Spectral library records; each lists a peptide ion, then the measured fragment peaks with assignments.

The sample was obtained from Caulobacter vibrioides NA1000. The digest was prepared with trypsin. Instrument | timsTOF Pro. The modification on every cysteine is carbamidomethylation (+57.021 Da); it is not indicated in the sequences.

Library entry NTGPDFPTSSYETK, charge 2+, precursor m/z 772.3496
217.135	73	?
219.078	68	?
248.161	46	y2
270.110	90	int GPD
360.154	55	int PDF
361.215	51	?
363.100	73	?
388.174	149	?
408.142	45	?
417.180	98	int GPDF
468.181	65	b5-NH3
482.215	50	?
501.220	68	?
540.268	135	y4
570.214	104	?
574.254	54	?
583.262	196	?
586.238	96	?
592.301	158	?
597.222	67	?
614.258	64	b6-H2O
615.243	65	b6-NH3
616.245	108	?
627.284	74	y11-H2O++
636.795	165	?
643.283	63	?
647.292	48	?
649.808	45	?
664.804	392	y12++
665.315	79	?
696.347	100	?
705.286	182	?
707.310	60	?
708.901	47	?
714.331	86	y6
715.315	74	y13++
734.356	46	?
750.372	47	?
759.749	46	?
763.355	139	precursor-H2O++
763.383	53	?
764.291	48	?
766.325	55	?
769.865	54	?
774.396	68	?
794.532	77	?
840.400	567	?
907.622	44	?
912.430	999	y8
915.435	47	?
938.467	93	?
986.416	50	b10-H2O
1042.504	45	?
1059.487	170	y9
1168.505	48	?
1174.534	47	y10
1183.592	309	?
1271.571	140	y11
1328.600	67	y12
1542.627	131	?
1542.698	513	?
1543.773	429	?
1546.659	161	?
1546.711	164	?
Assignment confidence: 0.99